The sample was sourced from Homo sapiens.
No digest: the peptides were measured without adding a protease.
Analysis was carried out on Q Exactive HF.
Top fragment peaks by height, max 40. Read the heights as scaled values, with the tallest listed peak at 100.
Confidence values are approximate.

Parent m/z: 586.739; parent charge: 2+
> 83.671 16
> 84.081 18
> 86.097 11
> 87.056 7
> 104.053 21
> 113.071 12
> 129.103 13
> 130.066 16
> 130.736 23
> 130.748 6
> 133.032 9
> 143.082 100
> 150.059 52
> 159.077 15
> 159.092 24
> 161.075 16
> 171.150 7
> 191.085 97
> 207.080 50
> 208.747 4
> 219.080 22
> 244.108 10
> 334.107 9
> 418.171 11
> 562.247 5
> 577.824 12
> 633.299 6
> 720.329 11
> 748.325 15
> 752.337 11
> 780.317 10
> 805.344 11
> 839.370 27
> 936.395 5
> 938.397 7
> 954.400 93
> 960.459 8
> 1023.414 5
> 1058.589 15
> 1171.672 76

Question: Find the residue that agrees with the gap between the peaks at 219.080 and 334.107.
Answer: The two peaks differ by 115.027; this matches aspartate (D), residue mass 115.027.

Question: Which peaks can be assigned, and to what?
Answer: y1 (150.06); y2 (207.08); y7 (752.34); y8 (839.37); y9 (954.40); b2 (219.08); b3 (334.11); b8 (780.32); b10 (1023.41); y9-H2O (936.40); a2 (191.09); GW internal (244.11); SSGW internal (418.17); immonium K-NH3 (84.08); immonium M (104.05); immonium W (159.09)

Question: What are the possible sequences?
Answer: SMDSKSSGWGM
Posterior probability: 99%

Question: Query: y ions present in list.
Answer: y1, y2, y7, y8 and y9.

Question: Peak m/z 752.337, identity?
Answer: It is y7 at m/z 752.337: the last 7 residues (KSSGWGM), charge 1+.

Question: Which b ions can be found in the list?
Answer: b2, b3, b8 and b10.